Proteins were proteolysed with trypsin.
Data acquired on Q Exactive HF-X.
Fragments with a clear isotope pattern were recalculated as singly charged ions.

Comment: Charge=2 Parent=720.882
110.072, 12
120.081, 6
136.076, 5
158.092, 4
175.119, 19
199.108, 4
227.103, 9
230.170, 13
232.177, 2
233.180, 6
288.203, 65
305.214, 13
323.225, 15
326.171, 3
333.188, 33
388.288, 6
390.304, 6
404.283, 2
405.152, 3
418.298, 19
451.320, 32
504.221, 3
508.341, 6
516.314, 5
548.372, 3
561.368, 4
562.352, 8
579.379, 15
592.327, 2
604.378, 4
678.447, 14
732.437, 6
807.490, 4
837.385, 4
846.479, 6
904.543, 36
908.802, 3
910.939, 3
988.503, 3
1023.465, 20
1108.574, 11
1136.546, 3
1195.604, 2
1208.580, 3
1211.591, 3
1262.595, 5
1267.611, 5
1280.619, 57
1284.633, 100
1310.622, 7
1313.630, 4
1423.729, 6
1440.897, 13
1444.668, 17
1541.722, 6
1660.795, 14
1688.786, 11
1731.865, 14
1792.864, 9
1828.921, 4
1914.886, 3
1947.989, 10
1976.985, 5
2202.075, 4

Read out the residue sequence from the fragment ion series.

In neutral form, the 2+ precursor at m/z 720.882 has a mass of 1439.749 Da.

y series, C-terminal residue first, counted from water plus a proton (19.018):
y1 175.119: +156.101 = R
y3 333.188: +158.069 = tentatively A + S, or G + T, order unknown
y(n) 837.385: +504.197 = a gap, not read here
y(n) 1023.465: +186.080 = W
Spacing between the final y ion and MH+: 417.29 = L/I with the terminal +304.21

b series, reading in from the N-terminus, initial value a proton (1.007):
b1 418.298: +417.291 = L/I with the terminal +304.21
b2 604.378: +186.080 = W
b3 732.437: +128.059 = Q
b4 846.479: +114.042 = N
b6 1108.574: +262.095 = tentatively D + F, or M + M, order unknown
b7 1195.604: +87.030 = S
The last b ion falls 227.14 short of MH+ minus water, which corresponds to tentatively A + R, or L/I + N, or Q + V, order unknown

Given the precursor mass, the b ion at 1195.604 and the y ion at 175.119 break bonds that are 71.04 apart: A

Reading, N- to C-terminus: (tmtpro)-LWQN{262.095}SAR (unresolved stretches are given as masses). L = Leu or Ile.

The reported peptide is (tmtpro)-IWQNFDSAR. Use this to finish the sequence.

262.095: FD, 262.095 by calculation
Peptide mass: 1439.748 Da (calculated).

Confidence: 0.99
Labelled peaks: [(120.081, "Imm-F"), (158.092, "y1-NH3"), (175.119, "y1"), (305.214, "whole tag"), (333.188, "y3"), (390.304, "a1"), (418.298, "b1"), (604.378, "b2"), (732.437, "b3"), (837.385, "y7"), (846.479, "b4"), (1023.465, "y8"), (1108.574, "b6"), (1195.604, "b7")]